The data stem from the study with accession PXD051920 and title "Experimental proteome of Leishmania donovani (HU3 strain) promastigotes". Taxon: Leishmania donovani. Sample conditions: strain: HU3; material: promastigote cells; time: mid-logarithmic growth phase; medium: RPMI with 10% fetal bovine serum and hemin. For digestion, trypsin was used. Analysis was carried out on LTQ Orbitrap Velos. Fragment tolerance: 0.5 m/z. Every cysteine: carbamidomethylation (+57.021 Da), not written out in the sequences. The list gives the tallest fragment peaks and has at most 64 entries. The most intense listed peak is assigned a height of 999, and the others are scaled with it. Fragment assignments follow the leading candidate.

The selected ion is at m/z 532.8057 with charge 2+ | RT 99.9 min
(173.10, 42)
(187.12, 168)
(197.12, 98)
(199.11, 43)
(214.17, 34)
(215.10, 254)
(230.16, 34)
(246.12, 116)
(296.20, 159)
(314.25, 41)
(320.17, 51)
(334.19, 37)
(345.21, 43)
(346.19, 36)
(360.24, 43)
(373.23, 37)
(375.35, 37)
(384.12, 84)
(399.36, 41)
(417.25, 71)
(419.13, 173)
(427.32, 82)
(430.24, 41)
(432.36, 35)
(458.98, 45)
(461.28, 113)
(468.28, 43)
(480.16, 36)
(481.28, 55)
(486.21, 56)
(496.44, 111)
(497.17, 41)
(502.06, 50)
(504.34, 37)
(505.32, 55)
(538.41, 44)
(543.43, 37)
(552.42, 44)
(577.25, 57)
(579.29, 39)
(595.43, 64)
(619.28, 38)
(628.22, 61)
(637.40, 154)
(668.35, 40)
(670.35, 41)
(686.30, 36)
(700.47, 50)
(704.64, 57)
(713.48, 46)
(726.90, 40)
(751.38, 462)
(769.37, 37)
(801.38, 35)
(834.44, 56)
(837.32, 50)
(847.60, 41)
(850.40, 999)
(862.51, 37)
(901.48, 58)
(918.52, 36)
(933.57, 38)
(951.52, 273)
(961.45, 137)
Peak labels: 246.12 is y(2), 637.40 is y(5), 751.38 is y(6), 850.40 is y(7), 951.52 is y(8), 215.10 is b(2), 314.25 is b(3), 918.52 is b(8), 504.34 is y(4)-H2O, 505.32 is y(4)-NH3, 619.28 is y(5)-H2O, 933.57 is y(8)-H2O, 197.12 is b(2)-H2O, 296.20 is b(3)-H2O, 801.38 is b(7)-H2O, 901.48 is b(8)-NH3, 187.12 is a(2)
First choice: ITVNDYIVK - near certain, 99%
Formula: C49H81N11O15
Theoretical neutral mass: 1063.5914 Da
Precursor mass error: +5.1 ppm
Cleavages seen: 6 of 8
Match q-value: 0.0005
Neutral mass: 1063.597 Da
Order taken from the database: D5-I7